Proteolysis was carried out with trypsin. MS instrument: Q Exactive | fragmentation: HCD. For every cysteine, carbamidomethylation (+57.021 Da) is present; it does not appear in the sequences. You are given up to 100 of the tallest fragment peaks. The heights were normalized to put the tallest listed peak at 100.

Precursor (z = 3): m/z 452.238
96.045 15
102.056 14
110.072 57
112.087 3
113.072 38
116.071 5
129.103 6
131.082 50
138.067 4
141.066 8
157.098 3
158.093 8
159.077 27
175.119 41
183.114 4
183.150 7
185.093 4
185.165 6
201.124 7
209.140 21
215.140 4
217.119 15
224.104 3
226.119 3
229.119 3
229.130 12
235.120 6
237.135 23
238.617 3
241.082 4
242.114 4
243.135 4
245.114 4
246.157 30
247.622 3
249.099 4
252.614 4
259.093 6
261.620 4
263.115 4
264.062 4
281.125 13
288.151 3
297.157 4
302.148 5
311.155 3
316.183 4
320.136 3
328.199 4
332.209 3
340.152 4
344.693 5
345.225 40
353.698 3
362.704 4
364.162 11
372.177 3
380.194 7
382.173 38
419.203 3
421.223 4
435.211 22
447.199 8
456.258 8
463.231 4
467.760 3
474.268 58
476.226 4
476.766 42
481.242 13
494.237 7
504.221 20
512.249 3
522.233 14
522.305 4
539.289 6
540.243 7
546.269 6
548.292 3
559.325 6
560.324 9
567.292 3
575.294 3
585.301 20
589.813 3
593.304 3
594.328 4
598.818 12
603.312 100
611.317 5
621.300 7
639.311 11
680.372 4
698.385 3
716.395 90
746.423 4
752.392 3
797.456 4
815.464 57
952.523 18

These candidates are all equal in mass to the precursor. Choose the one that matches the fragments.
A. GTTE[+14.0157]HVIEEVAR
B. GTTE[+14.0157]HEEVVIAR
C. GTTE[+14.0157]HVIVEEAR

A, namely GTTE[+14.0157]HVIEEVAR. b and y ions with a match: 15 for A, 9 for B and 13 for C.

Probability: 90%
Fragment matches:
102.06  immonium E
110.07  immonium H
112.09  immonium R-NH3
131.08  a2
141.07  b2-H2O
158.09  y1-NH3
159.08  b2
175.12  y1
201.12  int EV-CO
209.14  int HV-CO
215.14  int IE-CO
217.12  int TE[+14.0157]-CO
229.12  int EV
229.13  y2-NH3
237.14  int HV
241.08  int EE-H2O
242.11  b3-H2O
243.14  int IE
245.11  int TE[+14.0157]
246.16  y2
259.09  int EE
261.62  b5-H2O 2+
263.12  int E[+14.0157]H-H2O
281.13  int E[+14.0157]H
311.16  b6-H2O 2+
328.20  y3-NH3
345.23  y3
364.16  int TE[+14.0157]H-H2O
372.18  int IEE
380.19  int E[+14.0157]HV
382.17  int TE[+14.0157]H
456.26  y4-H2O
467.76  y8-H2O 2+
474.27  y4
476.77  y8 2+
481.24  int TE[+14.0157]HV
512.25  a5
522.23  b5-H2O
539.29  y9-H2O 2+
540.24  b5
546.27  b10-H2O 2+
548.29  y9 2+
585.30  y5-H2O
589.81  y10-H2O 2+
598.82  y10 2+
603.31  y5
611.32  a6
621.30  b6-H2O
639.31  b6
698.39  y6-H2O
716.40  y6
752.39  b7
797.46  y7-H2O
815.46  y7
952.52  y8